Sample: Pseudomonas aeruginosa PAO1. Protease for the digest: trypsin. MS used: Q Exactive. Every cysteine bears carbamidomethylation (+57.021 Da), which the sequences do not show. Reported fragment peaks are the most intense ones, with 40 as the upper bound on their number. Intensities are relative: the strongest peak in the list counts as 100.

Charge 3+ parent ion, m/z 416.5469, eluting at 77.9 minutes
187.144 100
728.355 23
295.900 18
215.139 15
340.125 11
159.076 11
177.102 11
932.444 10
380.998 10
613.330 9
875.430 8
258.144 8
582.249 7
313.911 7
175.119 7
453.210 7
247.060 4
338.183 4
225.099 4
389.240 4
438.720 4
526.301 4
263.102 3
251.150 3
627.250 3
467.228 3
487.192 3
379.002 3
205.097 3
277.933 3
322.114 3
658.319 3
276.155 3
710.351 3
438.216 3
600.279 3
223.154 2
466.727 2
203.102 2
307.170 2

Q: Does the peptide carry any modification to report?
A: Negative.

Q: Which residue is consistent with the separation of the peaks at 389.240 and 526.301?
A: A gap of 137.061 fits histidine (H), residue mass 137.059.

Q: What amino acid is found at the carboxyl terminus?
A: Lysine, symbol K.

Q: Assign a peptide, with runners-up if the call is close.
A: TLTGFDSHLEK
ID confidence: confident

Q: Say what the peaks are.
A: 187.144 a2, 728.355 y6, 215.139 b2, 340.125 internal DSH, 159.076 internal TG, 177.102 internal GF-CO, 932.444 y8, 613.330 y5, 875.430 y7, 258.144 y2-H2O, 453.210 internal DSHL, 338.183 internal SHL, 225.099 internal SH, 389.240 y3, 526.301 y4, 263.102 internal FD, 251.150 internal HL, 467.228 internal SHLE, 487.192 internal FDSH, 205.097 internal GF, 322.114 internal DSH-H2O, 276.155 y2, 710.351 y6-H2O, 438.216 y7++, 223.154 internal HL-CO, 466.727 y8++, 307.170 y5++